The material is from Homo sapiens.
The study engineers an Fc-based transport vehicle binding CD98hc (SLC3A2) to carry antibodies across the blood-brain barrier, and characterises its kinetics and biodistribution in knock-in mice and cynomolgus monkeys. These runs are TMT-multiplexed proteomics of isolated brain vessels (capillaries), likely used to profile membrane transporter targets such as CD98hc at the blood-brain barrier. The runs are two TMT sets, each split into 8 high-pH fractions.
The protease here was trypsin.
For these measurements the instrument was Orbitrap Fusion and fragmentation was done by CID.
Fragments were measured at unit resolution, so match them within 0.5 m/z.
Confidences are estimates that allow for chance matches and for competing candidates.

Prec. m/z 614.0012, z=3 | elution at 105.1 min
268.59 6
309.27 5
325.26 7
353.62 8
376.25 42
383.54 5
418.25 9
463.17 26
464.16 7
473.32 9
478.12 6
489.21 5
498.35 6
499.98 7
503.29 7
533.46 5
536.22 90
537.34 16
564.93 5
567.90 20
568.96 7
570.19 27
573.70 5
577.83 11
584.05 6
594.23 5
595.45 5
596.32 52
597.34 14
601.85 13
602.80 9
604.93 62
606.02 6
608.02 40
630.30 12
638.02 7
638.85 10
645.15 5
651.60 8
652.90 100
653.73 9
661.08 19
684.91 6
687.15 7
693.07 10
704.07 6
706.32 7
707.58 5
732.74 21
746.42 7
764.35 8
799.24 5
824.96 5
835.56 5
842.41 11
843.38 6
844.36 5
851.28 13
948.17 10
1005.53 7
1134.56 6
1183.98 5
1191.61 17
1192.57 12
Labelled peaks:
376.25	y1
536.22	y2
268.59	y2++
325.26	y3++
706.32	y4
353.62	y4++
835.56	y5
418.25	y5++
499.98	y6++
693.07	y9++
842.41	b5
1005.53	b6
503.29	b6++
1134.56	b7
567.90	b7++
1191.61	b8
596.32	b8++
652.90	b9++
732.74	b10++
608.02	precursor-H2O+++
537.34	y2 13C
843.38	b5 13C
1192.57	b8 13C
Interpretation: [+229.1629]-LIQEEYEGIC[+57.0215]K[+229.1629]
ID confidence: 0.99
Not ruled out: nothing close
Molecular formula: C76[13C]8H136N16[15N]2O25S | Calculated mass: 1838.9854 Da | Precursor error: -2.0 ppm | Bonds covered: 7 of 10 | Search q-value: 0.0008 | From protein: Phospholipid-transporting ATPase IH (ATP11A, P98196) | Protein positions: 616-626 | Taxon: Homo sapiens | Measured neutral mass: 1838.982 Da